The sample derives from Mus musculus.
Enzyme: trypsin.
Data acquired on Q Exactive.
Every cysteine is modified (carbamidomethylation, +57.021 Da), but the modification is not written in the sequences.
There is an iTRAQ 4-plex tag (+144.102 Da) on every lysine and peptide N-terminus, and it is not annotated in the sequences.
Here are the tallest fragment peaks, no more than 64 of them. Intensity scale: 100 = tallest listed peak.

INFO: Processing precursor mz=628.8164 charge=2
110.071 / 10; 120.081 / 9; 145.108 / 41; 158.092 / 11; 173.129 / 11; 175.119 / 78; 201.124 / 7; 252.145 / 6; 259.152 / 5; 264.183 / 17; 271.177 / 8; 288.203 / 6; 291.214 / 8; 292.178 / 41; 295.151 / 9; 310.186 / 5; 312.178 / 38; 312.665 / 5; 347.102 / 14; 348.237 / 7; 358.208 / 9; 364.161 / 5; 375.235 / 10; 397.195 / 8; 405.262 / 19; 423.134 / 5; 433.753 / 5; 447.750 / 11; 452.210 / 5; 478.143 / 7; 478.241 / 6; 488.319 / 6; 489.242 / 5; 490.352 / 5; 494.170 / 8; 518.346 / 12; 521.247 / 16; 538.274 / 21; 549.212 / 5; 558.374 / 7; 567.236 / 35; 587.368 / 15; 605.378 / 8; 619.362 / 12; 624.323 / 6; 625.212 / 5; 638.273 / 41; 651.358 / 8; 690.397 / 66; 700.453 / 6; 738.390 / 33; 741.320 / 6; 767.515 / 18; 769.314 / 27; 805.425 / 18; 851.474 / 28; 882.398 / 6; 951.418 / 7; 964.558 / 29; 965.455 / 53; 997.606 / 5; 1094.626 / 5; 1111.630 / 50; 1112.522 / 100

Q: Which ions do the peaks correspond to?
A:
120.081  imm. F
145.108  cleaved tag
158.092  y1-NH3
173.129  IS-CO internal
175.119  y1
201.124  IS internal
264.183  a1
271.177  y2-NH3
288.203  y2
292.178  b1
310.186  y5^2
347.102  CDA internal
358.208  y3-NH3
375.235  y3
452.210  b2
478.143  CDAM internal
488.319  y4
567.236  b3
619.362  y5
638.273  b4
690.397  y6
741.320  a5
769.314  b5
805.425  y7
882.398  b6
951.418  b7-H2O
965.455  y8

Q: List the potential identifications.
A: FCDAMISIR, 99%

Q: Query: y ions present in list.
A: y1, y2, y3, y4, y5, y6, y7 and y8.

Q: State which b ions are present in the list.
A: b1, b2, b3, b4, b5 and b6.